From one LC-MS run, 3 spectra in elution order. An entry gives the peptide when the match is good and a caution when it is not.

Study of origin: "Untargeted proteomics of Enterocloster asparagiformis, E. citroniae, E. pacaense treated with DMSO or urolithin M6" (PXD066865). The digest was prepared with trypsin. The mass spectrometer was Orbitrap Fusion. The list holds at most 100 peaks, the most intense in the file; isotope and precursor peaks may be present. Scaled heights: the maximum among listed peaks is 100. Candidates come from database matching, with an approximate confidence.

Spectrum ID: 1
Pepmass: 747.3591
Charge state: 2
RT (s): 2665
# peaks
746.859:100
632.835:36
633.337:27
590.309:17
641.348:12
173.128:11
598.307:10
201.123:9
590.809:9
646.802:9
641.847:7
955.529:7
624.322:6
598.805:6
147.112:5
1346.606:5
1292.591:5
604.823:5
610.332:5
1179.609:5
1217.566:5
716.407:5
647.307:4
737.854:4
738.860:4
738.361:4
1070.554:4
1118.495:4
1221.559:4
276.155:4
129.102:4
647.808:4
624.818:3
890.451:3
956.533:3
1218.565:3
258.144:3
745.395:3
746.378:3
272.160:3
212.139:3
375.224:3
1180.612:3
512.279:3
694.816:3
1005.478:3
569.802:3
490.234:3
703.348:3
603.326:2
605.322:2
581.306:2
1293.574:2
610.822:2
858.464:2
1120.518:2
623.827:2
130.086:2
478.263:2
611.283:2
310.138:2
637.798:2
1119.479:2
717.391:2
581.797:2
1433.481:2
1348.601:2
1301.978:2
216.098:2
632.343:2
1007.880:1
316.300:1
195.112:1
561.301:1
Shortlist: {"SLATDDTREEVEK with an M+1 precursor": "99%"}
PTMs: none
Observed mass: 1492.704 Da (M+1 peak)
Assignments: 147.112 -> y1, 276.155 -> y2, 375.224 -> y3, 890.451 -> y7, 1005.478 -> y8, 1120.518 -> y9, 1221.559 -> y10, 611.283 -> y10(2+), 1292.591 -> y11, 646.802 -> y11(2+), 703.348 -> y12(2+), 201.123 -> b2, 272.160 -> b3, 1118.495 -> b10, 1217.566 -> b11, 1346.606 -> b12, 129.102 -> y1-H2O, 130.086 -> y1-NH3, 258.144 -> y2-H2O, 637.798 -> y11-H2O(2+), 173.128 -> a2, 737.854 -> precursor-H2O(2+), 746.859 -> precursor(2+), 647.307 -> y11(2+) 13C, 647.808 -> y11(2+) 13C2, 738.361 -> precursor-H2O(2+) 13C, 738.860 -> precursor-H2O(2+) 13C2, 1218.565 -> b11 13C

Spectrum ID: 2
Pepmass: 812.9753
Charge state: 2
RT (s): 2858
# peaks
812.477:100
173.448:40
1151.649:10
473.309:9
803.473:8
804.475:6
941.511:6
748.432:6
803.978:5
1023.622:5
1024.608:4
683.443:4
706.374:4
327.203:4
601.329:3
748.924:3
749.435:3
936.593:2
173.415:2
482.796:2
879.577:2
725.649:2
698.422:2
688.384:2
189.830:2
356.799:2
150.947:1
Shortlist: {"KTGSQVSGPVPLPTKK with an M+1 precursor": "90%"}
PTMs: none
Observed mass: 1623.936 Da (M+1 peak)
Assignments: 473.309 -> y4, 683.443 -> y6, 879.577 -> y8, 936.593 -> y9, 1023.622 -> y10, 748.432 -> y15(2+), 601.329 -> b6, 941.511 -> b10, 1151.649 -> b12, 803.473 -> precursor-H2O(2+), 812.477 -> precursor(2+), 327.203 -> internal PTK, 803.978 -> precursor-H2O(2+) 13C, 804.475 -> precursor-H2O(2+) 13C2

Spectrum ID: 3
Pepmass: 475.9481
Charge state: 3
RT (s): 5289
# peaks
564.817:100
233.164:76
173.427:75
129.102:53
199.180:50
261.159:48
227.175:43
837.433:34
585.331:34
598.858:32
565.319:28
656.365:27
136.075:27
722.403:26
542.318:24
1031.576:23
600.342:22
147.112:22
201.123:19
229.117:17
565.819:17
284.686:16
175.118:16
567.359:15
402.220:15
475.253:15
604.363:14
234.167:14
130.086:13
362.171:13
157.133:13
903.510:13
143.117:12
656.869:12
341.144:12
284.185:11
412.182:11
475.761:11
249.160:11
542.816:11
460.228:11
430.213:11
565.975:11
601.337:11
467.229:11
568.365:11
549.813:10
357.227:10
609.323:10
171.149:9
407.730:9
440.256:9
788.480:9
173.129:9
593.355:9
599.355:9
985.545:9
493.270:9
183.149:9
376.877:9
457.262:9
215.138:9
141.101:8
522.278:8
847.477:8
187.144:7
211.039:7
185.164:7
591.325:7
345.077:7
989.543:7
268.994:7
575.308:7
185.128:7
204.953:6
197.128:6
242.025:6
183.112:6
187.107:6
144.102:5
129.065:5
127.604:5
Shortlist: {"LLAPGADAIK(cm)ATVK": "70%"}
Observed mass: 1424.822 Da
Assignments: 147.112 -> y1, 604.363 -> y5, 788.480 -> y7, 903.510 -> y8, 1031.576 -> y10, 564.817 -> y11(2+), 376.877 -> y11(3+), 600.342 -> y12(2+), 227.175 -> b2, 129.102 -> y1-H2O, 130.086 -> y1-NH3, 201.123 -> y4-NH3(2+), 591.325 -> y12-H2O(2+), 199.180 -> a2, 341.144 -> internal PGAD, 412.182 -> internal PGADA, 565.319 -> y11(2+) 13C, 565.819 -> y11(2+) 13C2